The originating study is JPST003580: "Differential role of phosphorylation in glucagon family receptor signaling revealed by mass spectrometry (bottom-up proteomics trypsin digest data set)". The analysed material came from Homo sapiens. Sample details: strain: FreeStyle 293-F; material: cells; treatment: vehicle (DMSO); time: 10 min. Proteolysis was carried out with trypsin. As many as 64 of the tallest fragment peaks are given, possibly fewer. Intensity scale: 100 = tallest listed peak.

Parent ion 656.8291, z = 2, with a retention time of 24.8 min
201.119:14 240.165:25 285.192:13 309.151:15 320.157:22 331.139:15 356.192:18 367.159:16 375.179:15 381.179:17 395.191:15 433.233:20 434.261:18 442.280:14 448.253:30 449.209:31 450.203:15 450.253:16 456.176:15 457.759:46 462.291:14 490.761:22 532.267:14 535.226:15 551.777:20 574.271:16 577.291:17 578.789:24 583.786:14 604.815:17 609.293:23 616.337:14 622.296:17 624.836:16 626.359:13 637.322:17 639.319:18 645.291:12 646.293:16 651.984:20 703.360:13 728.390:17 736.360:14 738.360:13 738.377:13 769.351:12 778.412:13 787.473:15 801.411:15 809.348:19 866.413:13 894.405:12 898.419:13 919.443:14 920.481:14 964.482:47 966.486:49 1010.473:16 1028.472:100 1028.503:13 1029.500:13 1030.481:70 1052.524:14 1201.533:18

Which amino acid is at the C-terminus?
Arginine (R).

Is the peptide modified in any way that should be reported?
Reportable modification: yes; carbamidomethylation on the N-terminus and oxidation on M9.

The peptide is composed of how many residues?
10 residues in total.

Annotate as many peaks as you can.
736.360: y(6); 1028.472: y(8); 578.789: y(9) 2+; 285.192: b(2); 448.253: b(3); 577.291: b(4); 920.481: b(7); 375.179: y(3)-H2O; 442.280: y(4)-CH4SO; 801.411: y(7)-CH4SO; 1010.473: y(8)-H2O; 395.191: b(6)-H2O 2+; 624.836: p-CH4SO 2+

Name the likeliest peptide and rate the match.
(+57.02)-VKYETELAM(+15.99)R 85% or another sequence or form 15%

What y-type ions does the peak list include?
y6, y8 and y9.

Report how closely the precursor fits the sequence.
The expected m/z is 656.8319, making the error -4.3 ppm.

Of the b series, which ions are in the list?
b2, b3, b4 and b7.

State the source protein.
Keratin, type I cytoskeletal 18 (KRT18, P05783), residues 166 to 175.